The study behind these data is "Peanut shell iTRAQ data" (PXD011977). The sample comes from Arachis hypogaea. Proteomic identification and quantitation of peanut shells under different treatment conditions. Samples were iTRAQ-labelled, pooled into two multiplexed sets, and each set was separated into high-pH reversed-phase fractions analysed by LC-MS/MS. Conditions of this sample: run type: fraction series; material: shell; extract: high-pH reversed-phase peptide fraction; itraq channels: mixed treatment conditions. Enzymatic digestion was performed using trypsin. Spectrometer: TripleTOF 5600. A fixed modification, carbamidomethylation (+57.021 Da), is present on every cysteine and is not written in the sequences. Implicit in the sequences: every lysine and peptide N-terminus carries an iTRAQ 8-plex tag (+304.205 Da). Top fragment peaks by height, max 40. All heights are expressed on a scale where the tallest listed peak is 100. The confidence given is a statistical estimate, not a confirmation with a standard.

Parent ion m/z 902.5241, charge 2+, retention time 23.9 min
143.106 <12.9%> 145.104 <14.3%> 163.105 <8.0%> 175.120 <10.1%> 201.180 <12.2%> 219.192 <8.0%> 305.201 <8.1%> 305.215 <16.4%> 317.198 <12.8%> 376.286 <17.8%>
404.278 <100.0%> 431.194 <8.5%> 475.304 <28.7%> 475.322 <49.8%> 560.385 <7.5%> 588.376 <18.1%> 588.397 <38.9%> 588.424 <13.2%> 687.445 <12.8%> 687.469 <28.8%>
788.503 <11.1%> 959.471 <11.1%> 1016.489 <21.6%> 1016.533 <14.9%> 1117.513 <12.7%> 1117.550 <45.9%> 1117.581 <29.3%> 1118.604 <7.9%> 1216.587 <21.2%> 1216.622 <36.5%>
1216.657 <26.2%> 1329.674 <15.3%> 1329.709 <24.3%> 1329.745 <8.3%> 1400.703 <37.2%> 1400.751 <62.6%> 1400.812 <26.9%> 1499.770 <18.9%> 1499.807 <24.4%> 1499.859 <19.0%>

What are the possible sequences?
VAIVTGGASGIGAEAAR
Conf.: confident
Runners-up: -

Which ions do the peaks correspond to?
175.120 y1+; 317.198 y3+; 376.286 a1+; 404.278 b1+; 475.322 b2+; 588.397 b3+; 687.469 b4+; 788.503 b5+; 959.471 y11+; 1117.550 y13+; 1216.622 y14+; 1329.709 y15+; 1400.751 y16+

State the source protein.
Chorismate synthase (Ahy_B06g080762, A0A444YJ24), residues 10 to 26.

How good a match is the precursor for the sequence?
The calculated m/z equals 902.5151; accordingly, the error equals +9.9 ppm.

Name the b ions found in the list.
b1, b2, b3, b4 and b5.

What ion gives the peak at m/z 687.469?
The signal at m/z 687.469 corresponds to b4+, namely the first 4 residues (VAIV), charge 1+.